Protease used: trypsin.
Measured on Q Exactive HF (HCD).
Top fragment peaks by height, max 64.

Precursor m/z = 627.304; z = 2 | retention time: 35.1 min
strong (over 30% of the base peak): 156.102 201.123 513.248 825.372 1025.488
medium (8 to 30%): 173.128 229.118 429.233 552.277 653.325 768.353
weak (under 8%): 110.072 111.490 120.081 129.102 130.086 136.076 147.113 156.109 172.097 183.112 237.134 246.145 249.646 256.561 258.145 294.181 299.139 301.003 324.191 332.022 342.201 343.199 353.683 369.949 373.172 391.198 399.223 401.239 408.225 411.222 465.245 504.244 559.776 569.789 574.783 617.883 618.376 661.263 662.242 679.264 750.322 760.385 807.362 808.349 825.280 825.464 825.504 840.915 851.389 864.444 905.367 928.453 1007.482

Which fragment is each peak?
120.081 = immonium F | 129.102 = y1-H2O | 130.086 = y1-NH3 | 147.113 = y1 | 201.123 = a2 | 229.118 = b2 | 258.145 = internal-K(+72.02)G | 294.181 = y2 | 373.172 = internal-K(+72.02)GD | 391.198 = y3-NH3 | 401.239 = a3 | 408.225 = y3 | 411.222 = b3-H2O | 429.233 = b3 | 465.245 = y4 | 504.244 = y9-H2O++ | 513.248 = y9++ | 552.277 = y5 | 569.789 = y10++ | 653.325 = y6 | 768.353 = y7 | 807.362 = y8-H2O | 808.349 = y8-NH3 | 825.372 = y8 | 1007.482 = y9-H2O | 1025.488 = y9

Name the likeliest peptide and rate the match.
DLK(+72.02)GDTSGNFK (high)

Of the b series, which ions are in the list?
b2 and b3.

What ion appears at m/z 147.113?
For m/z 147.113, the assignment is y1: the last residue (K), charge 1+.

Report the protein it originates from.
Annexin (LOC113217496, A0A6J1TNJ8, Frankliniella occidentalis), residues 337 to 347 (not unique: other genes encoding it, 1).